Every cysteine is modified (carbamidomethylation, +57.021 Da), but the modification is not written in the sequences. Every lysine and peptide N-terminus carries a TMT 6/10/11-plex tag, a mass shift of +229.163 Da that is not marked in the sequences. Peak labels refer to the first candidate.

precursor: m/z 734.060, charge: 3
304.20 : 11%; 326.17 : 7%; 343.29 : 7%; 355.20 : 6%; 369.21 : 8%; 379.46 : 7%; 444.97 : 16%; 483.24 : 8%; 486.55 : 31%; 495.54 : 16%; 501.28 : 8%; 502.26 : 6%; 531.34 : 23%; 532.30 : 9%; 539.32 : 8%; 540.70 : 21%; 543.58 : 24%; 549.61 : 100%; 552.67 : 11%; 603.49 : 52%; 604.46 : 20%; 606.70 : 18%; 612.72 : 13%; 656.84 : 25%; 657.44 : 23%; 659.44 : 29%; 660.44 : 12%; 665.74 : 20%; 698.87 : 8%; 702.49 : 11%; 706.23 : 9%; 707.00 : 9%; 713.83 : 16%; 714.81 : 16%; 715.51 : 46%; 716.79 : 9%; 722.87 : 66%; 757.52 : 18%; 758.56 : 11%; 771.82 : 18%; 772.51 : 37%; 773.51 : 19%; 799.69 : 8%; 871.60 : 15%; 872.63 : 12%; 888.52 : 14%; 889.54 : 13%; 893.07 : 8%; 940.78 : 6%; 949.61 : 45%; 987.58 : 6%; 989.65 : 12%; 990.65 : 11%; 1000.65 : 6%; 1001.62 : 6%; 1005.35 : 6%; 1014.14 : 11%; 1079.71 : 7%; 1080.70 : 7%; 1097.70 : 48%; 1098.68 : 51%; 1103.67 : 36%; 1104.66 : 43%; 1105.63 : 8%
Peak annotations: y_2 304.20; y_4 531.34; y_5 659.44; y_6 772.51; y_7 871.60; y_8 1000.65; y_9 1097.70; y_9^2 549.61; y_10^2 606.70; y_14^2 799.69; b_1 343.29; b_3 603.49; b_5 757.52; b_6 888.52; b_7 989.65; b_8 1103.67; b_8^2 552.67; b_10^2 665.74; b_12^2 771.82; y_9-18 1079.71; y_9-17 1080.70; b_8-18^2 543.58; y_4 isotope 532.30; b_3 isotope 604.46; y_5 isotope 660.44; b_5 isotope 758.56; y_6 isotope 773.51
Putative IDs:
1) IPYPGMTNPEVIQNLER - confident, 99%
PTMs: only the fixed ones
Monoisotopic mass: 2199.1561 Da
Share of listed intensity explained: 49%
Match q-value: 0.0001
Organism: Homo sapiens
Observed mass: 2199.158 Da
Order not shown by the fragments: P2-Y3, P4-G5, N14-L15, E16-R17

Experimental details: In terms of species, the sample is from Homo sapiens. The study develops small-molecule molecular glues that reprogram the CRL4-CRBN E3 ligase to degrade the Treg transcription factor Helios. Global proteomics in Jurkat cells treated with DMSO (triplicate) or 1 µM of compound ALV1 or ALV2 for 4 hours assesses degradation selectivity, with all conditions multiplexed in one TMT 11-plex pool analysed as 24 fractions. Peptides were generated by digestion with trypsin. Peptides were fragmented with CID and the spectra were recorded on Orbitrap Fusion Lumos. MS2 resolution: low (0.5 m/z tolerance).